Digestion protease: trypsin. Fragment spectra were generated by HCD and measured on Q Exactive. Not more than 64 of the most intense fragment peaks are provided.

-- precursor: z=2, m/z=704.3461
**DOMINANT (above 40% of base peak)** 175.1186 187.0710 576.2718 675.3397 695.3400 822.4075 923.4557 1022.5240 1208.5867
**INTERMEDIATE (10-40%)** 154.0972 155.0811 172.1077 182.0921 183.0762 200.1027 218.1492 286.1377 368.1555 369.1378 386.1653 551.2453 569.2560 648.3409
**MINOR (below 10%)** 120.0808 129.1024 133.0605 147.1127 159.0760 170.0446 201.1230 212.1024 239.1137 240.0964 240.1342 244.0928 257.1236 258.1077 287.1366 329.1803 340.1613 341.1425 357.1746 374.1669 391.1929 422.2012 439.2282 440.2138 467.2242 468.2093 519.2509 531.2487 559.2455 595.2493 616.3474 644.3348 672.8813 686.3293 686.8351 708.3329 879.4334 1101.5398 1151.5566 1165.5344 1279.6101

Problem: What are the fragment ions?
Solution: 120.0808 is immonium F | 159.0760 is internal-GE-CO | 172.1077 is a2+ | 175.1186 is y1+ | 182.0921 is b2-H2O+ | 183.0762 is b2-NH3+ | 187.0710 is internal-GE | 200.1027 is b2+ | 201.1230 is internal-VT | 239.1137 is b3-H2O+ | 240.0964 is b3-NH3+ | 257.1236 is b3+ | 258.1077 is internal-AGE | 286.1377 is internal-GEV | 287.1366 is internal-GQT | 357.1746 is internal-AGEV | 368.1555 is b4-H2O+ | 369.1378 is b4-NH3+ | 374.1669 is y3-NH3+ | 386.1653 is b4+ | 391.1929 is y3+ | 467.2242 is b5-H2O+ | 468.2093 is b5-NH3+ | 519.2509 is y4+ | 559.2455 is y5-NH3+ | 569.2560 is b6-NH3+ | 576.2718 is y5+ | 675.3397 is y6+ | 695.3400 is precursor-H2O++ | 822.4075 is y7+ | 923.4557 is y8+ | 1022.5240 is y9+ | 1151.5566 is y10+ | 1208.5867 is y11+

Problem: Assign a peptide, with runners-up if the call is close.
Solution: QAGEVTFVGQTDR, near certain, 99%

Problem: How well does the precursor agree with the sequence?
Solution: The deviation from the calculated m/z of 704.3468 is -1.0 ppm.